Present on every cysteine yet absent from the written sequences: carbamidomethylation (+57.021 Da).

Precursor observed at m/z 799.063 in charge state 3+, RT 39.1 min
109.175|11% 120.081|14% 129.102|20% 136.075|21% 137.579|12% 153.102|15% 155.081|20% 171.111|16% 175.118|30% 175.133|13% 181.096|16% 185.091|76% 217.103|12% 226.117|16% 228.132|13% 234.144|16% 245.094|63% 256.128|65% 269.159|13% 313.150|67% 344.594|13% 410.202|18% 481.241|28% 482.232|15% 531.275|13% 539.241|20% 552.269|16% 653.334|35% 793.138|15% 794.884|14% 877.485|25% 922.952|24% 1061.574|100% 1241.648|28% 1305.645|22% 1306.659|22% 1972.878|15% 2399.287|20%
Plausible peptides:
1. (ac)-AAAGPAAGPTGPEPM(ox)PSYAQLVQR, 90%
PTMs: acetylation on the N-terminus and oxidation on M15
Calculated monoisotopic mass: 2394.1638 Da
Explained intensity: 67%
Protein: Ceramide synthase 1 (CERS1, P27544)
Location: 2-25
Taxon: Homo sapiens
Matched peaks:
175.118 → y1
877.485 → y7
1061.574 → y9
1305.645 → y11
653.334 → y11²⁺
794.884 → y14²⁺
185.091 → b2
256.128 → b3
313.150 → b4
410.202 → b5
481.241 → b6
552.269 → b7
228.132 → a3
155.081 → internal GP
226.117 → internal AGP
245.094 → internal PM(ox)
136.075 → immonium Y
1306.659 → y11+i

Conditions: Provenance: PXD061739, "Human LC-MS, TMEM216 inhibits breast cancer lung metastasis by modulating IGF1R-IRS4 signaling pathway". The sample analysed here came from Homo sapiens. Anti-Flag affinity purification from Flag-TMEM216 293FT cell extracts, SDS-PAGE with Coomassie staining, band excision, trypsin digestion, nanoLC-MS/MS on Q Exactive, MASCOT search. Sample details: strain: 293FT; material: cells; genotype: Flag-TMEM216 expression; treatment: Flag pull-down, bait TMEM216; extract: anti-Flag affinity eluate, SDS-PAGE gel band. Enzymatic digestion was performed using trypsin. Fragmentation was carried out by HCD, with Q Exactive as the instrument.